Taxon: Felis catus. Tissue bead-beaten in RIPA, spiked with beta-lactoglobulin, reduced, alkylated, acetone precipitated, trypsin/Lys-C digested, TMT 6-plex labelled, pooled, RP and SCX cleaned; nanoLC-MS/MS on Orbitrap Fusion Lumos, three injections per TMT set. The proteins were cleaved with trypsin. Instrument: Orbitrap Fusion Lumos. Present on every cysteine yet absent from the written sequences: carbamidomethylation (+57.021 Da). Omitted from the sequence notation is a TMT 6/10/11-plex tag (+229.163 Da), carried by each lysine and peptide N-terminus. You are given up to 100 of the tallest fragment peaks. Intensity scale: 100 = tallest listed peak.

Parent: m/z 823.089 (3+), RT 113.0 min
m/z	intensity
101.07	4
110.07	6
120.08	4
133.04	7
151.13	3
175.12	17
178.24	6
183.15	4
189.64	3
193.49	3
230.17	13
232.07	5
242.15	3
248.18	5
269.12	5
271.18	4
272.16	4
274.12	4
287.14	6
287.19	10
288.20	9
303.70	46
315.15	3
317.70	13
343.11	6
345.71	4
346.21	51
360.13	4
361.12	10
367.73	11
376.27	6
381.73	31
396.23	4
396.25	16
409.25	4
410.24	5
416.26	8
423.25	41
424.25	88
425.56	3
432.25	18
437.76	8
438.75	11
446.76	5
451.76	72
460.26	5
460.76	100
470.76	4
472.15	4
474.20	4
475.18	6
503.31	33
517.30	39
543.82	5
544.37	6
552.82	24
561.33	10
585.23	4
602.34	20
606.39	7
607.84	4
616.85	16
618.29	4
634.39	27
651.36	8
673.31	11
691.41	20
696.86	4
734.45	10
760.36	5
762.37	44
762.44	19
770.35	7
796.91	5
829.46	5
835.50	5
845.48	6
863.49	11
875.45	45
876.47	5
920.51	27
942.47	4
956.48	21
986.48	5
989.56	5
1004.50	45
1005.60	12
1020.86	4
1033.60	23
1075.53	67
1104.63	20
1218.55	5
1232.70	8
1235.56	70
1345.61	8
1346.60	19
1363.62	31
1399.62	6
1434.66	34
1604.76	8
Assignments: 175.12 (y1 +R) | 288.20 (y2 +L) | 416.26 (y3 +Q) | 602.34 (y4 +W) | 762.37 (y5 +C) | 875.45 (y6 +L) | 1004.50 (y7 +E) | 1075.53 (y8 +A) | 1235.56 (y9 +C) | 1363.62 (y10 +Q) | 1434.66 (y11 +A) | 1604.76 (y13 +GL) | 287.19 (b1 +G) | 424.25 (b2 +H) | 634.39 (b4 +PL) | 317.70 (b4(2+)) | 691.41 (b5 +G) | 346.21 (b5(2+)) | 762.44 (b6 +A) | 381.73 (b6(2+)) | 863.49 (b7 +T) | 432.25 (b7(2+)) | 920.51 (b8 +G) | 460.76 (b8(2+)) | 1033.60 (b9 +L) | 517.30 (b9(2+)) | 1104.63 (b10 +A) | 552.82 (b10(2+)) | 1232.70 (b11 +Q) | 616.85 (b11(2+)) | 696.86 (b12(2+) +C) | 796.91 (b14(2+) +AE) | 271.18 (y2-17) | 986.48 (y7-18) | 1218.55 (y9-17) | 1345.61 (y10-18) | 1346.60 (y10-17) | 673.31 (y10-18(2+)) | 845.48 (b7-18) | 423.25 (b7-18(2+)) | 451.76 (b8-18(2+)) | 543.82 (b10-18(2+)) | 607.84 (b11-18(2+)) | 396.25 (a2) | 606.39 (a4) | 734.45 (a6) | 835.50 (a7) | 1005.60 (a9) | 232.07 (internal-CA) | 242.15 (internal-QL) | 272.16 (internal-TGL) | 274.12 (internal-LC) | 287.14 (internal-GATG) | 315.15 (internal-WQ) | 343.11 (internal-CAE-18) | 360.13 (internal-AQC) | 361.12 (internal-CAE) | 474.20 (internal-CAEL) | 475.18 (internal-CWQ) | 101.07 (immonium Q) | 110.07 (immonium H) | 133.04 (immonium C(cam)) | 230.17 (intact tag)
Sequence: GHPLGATGLAQCAELCWQLR 0.99
Mods: only the fixed ones | Chemical formula: C104[13C]4H172N31[15N]O30S2 | Monoisotopic mass: 2466.2463 Da | Explained intensity: 82% | Bond coverage: 18 of 19 | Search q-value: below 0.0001 | Source protein: Sterol carrier protein 2 (SCP2, A0ABI7ZBT2) | Position in protein: 372-391 | Protein's organism: Felis catus